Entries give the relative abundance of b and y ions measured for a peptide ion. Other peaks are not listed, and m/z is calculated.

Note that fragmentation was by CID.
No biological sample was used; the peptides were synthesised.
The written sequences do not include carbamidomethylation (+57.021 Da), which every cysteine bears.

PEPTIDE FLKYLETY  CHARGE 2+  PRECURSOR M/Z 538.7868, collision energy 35
929.4979,5% y7
895.4924,90% b7
816.4138,100% y6
794.4447,82% b6
688.3188,22% y5
665.4021,47% b5
552.3181,7% b4
525.2555,6% y4
465.2526,2% y7++
448.2498,26% b7++
412.1714,20% y3
397.7260,2% b6++
389.2547,14% b3
283.1288,57% y2
276.6627,2% b4++
261.1598,32% b2
182.0812,45% y1

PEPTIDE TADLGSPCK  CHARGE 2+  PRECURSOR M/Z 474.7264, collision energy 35
847.3978,3% y8
802.3400,7% b8
776.3607,100% y7
661.3338,25% y6
548.2497,92% y5
545.2566,13% b6
491.2282,21% y4
458.2245,13% b5
424.2025,2% y8++
404.1962,22% y3
401.2031,31% b4
388.6840,3% y7++
307.1435,2% y2
288.1190,35% b3
173.0921,23% b2
147.1128,2% y1

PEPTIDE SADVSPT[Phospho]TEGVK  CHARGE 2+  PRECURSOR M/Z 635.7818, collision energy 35
1124.4507,12% b11
1112.4871,5% y10
1025.3823,2% b10
997.4601,7% y9
968.3608,2% b9
898.3918,100% y8
811.3597,50% y7
714.3069,2% y6
557.2566,24% b6
533.2930,2% y5
499.2337,5% y9++
460.2038,17% b5
449.6995,5% y8++
432.2453,4% y4
406.1835,1% y7++
373.1718,24% b4
357.6571,1% y6++
303.2027,3% y3
274.1034,33% b3

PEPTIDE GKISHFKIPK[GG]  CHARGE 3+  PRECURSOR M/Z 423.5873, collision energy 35
911.5461,3% b8
746.4559,3% y5
606.3666,5% y9++
599.3875,3% y4
542.3191,43% y8++
523.2987,5% b5
504.8031,6% b9++
485.7771,12% y7++
471.2926,3% y3
456.2767,25% b8++
442.2610,9% y6++
399.7347,6% b7++
386.2398,100% b4
373.7316,2% y5++
358.2085,15% y2
335.6872,3% b6++
299.2078,2% b3
262.1530,6% b5++
261.1557,3% y1
186.1237,8% b2

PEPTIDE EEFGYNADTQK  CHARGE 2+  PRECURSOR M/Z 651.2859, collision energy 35
1155.4589,2% b10
1043.4792,30% y9
1027.4004,2% b9
926.3527,5% b8
896.4108,38% y8
839.3893,23% y7
811.3257,4% b7
740.2886,3% b6
676.3260,100% y6
626.2457,10% b5
586.7646,1% y10++
562.2831,42% y5
522.2433,88% y9++
491.2460,35% y4
463.1823,2% b4
448.7090,2% y8++
420.1983,2% y7++
406.1609,5% b3
376.2191,18% y3
338.6667,2% y6++
275.1714,3% y2
259.0925,10% b2

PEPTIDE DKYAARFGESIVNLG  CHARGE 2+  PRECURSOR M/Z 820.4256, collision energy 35
1396.7219,6% y13
1337.6848,21% b12
1238.6165,17% b11
1233.6586,6% y12
1162.6215,5% y11
1125.5323,4% b10
1091.5844,5% y10
1038.5004,15% b9
935.4833,2% y9
909.4577,4% b8
852.4363,6% b7
788.4149,3% y8
782.9095,100% b14++
762.9121,10% y14++
731.3934,2% y7
726.3675,61% b13++
705.3679,12% b6
669.3461,14% b12++
619.8118,8% b11++
617.3329,2% y12++
602.3508,3% y6
563.2698,2% b10++
549.2667,3% b5
519.7538,1% b9++
478.2296,2% b4
407.1925,2% b3
402.2347,3% y4
303.1663,2% y3

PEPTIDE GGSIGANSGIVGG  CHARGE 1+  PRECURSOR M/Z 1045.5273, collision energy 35
970.4952,27% b12
931.4843,10% y11
913.4738,100% b11
844.4523,14% y10
814.4053,49% b10
731.3682,20% y9
701.3213,4% b9
674.3468,6% y8
644.2998,6% b8
603.3097,10% y7
557.2678,7% b7
489.2667,1% y6
443.2249,4% b6
372.1878,3% b5

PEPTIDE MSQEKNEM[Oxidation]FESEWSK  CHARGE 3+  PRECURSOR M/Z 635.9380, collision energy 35
1141.4652,1% b9
1059.4452,3% y8
994.3969,5% b8
912.4098,17% y7
887.8831,100% y14++
880.3505,6% b14++
847.3615,5% b7
844.3671,55% y13++
836.8345,18% b13++
780.3378,37% y12++
765.3414,17% y6
743.7949,2% b12++
718.3188,2% b6
715.8165,20% y11++
679.2736,3% b11++
651.7690,2% y10++
604.2759,10% b5
594.7475,5% y9++
571.2363,11% b9++
549.2667,6% y4
530.2262,7% y8++
497.7021,6% b8++
476.1810,4% b4
456.7085,5% y7++
424.1844,2% b7++
420.2242,9% y3
347.1384,2% b3
234.1448,4% y2
219.0798,4% b2

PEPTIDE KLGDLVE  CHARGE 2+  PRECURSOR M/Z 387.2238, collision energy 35
626.3872,100% b6
532.2613,2% y5
527.3188,9% b5
414.2347,2% b4
360.2129,2% y3
313.6972,8% b6++
299.2078,3% b3
247.1288,5% y2
242.1863,2% b2
148.0604,43% y1

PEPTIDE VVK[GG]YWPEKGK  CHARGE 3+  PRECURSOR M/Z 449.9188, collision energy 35
790.4246,6% b5
744.4039,2% y6
624.8404,14% y9++
604.3453,3% b4
575.3062,100% y8++
558.3246,48% y5
461.2718,2% y4
444.2423,1% b6++
441.2820,8% b3
395.7159,12% b5++
372.7056,7% y6++
332.2292,3% y3
279.6659,19% y5++
204.1343,1% y2
199.1441,11% b2